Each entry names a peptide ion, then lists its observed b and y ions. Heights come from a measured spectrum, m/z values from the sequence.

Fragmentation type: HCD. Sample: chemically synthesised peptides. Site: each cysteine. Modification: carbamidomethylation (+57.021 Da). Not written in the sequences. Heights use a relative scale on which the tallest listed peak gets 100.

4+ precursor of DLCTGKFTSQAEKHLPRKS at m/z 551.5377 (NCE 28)
106.050 3 y1
229.118 10 b2
369.224 4 y6^2
389.149 3 b3
427.574 2 y11^3
433.272 2 y7^2
487.299 5 y4
497.793 2 y8^2
533.312 3 y9^2
571.985 10 y15^3
597.341 3 y10^2
605.667 37 y16^3
640.857 9 y11^2
659.011 100 y17^3
700.034 5 b18^3
737.442 3 y6
764.915 5 y13^2
857.473 2 y15^2

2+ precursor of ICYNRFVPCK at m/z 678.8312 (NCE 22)
147.113 6 y1
274.122 6 b2
307.143 4 y2
404.196 100 y3
437.185 1 b3
477.237 3 b7^2
503.265 2 y4
525.763 2 b8^2
542.274 2 y8^2
605.778 2 b9^2
622.289 8 y9^2
707.329 2 b5
854.398 3 b6
920.477 3 y7
953.466 94 b7
1050.519 1 b8
1083.540 8 y8
1210.550 6 b9

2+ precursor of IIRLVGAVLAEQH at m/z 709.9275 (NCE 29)
156.077 100 y1
227.175 1 b2
284.135 17 y2
362.247 1 b7^2
383.277 6 b3
411.782 6 b8^2
413.178 11 y3
468.324 8 b9^2
484.215 15 y4
496.361 2 b4
503.842 5 b10^2
568.364 3 b11^2
595.429 5 b5
596.844 2 y11^2
597.299 9 y5
652.450 2 b6
696.367 3 y6
723.488 9 b7
822.556 24 b8
824.426 4 y8
923.495 1 y9
935.640 18 b9
1006.677 17 b10
1036.579 2 y10
1135.720 40 b11
1263.778 42 b12